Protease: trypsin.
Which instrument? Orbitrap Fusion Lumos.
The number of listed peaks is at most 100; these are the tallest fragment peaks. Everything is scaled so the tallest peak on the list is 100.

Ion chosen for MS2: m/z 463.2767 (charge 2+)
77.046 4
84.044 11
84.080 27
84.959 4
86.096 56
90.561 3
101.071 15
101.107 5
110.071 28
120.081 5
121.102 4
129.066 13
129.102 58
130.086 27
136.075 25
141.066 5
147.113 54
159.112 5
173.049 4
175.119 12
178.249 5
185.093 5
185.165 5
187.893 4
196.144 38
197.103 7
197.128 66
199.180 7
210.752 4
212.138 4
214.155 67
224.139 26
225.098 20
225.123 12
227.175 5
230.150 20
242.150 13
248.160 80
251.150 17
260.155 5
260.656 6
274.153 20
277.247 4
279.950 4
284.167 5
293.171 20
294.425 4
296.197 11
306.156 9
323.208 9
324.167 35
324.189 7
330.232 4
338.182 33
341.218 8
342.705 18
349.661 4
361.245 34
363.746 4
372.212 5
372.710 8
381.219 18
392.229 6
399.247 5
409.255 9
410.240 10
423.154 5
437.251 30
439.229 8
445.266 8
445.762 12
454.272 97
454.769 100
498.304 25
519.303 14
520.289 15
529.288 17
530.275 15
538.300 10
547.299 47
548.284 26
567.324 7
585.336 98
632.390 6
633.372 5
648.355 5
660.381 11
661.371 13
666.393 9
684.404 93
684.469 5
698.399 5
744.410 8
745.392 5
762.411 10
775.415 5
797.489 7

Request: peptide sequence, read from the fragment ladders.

The precursor ion (m/z 463.2767, charge 2+) has a neutral mass of 924.539 Da.

y ladder, read from the C-terminal end, beginning with water plus a proton (19.018):
y1 147.113: +128.095 = K
y2 248.160: +101.047 = T
y3 361.245: +113.085 = L/I
y4 498.304: +137.059 = H
y5 585.336: +87.032 = S
y6 684.404: +99.068 = V
y7 797.489: +113.085 = L/I
Taking the last y ion from MH+ leaves 128.06 = Q

Take a proton (1.007) as the start and read the b series from the N-terminus:
b2 242.150: +241.143 = perhaps L/I + Q (order unknown)
b3 341.218: +99.068 = V

Peptide matched to the spectrum: QLVSHITK, computed mass 924.539 Da. The mass differences alone cannot distinguish L from I.

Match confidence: 0.99
Peaks accounted for: immonium Q-NH3 at 84.044 | immonium K-NH3 at 84.080 | immonium L/I at 86.096 | a1 at 101.071 | immonium K at 101.107 | immonium H at 110.071 | y1-H2O at 129.102 | y1-NH3 at 130.086 | y1 at 147.113 | int(SH-CO) at 197.103 | a2 at 214.155 | b2-H2O at 224.139 | int(SH) at 225.098 | b2-NH3 at 225.123 | y2-H2O at 230.150 | b2 at 242.150 | y2 at 248.160 | int(HI) at 251.150 | b5-H2O^2+ at 274.153 | y5-H2O^2+ at 284.167 | y5^2+ at 293.171 | int(VSH-H2O) at 306.156 | b3-H2O at 323.208 | int(VSH) at 324.167 | b3-NH3 at 324.189 | int(SHI) at 338.182 | b3 at 341.218 | y6^2+ at 342.705 | y3 at 361.245 | b7-H2O^2+ at 381.219 | y7^2+ at 399.247 | b4-H2O at 410.240 | int(LVSH) at 437.251 | int(SHIT) at 439.229 | precursor-H2O^2+ at 454.272 | precursor-H2O^2+ M+1 at 454.769 | y4 at 498.304 | b5-H2O at 547.299 | b5-NH3 at 548.284 | y5-H2O at 567.324 | y5 at 585.336 | b6-H2O at 660.381 | b6-NH3 at 661.371 | y6-H2O at 666.393 | y6 at 684.404 | b7-NH3 at 762.411 | y7 at 797.489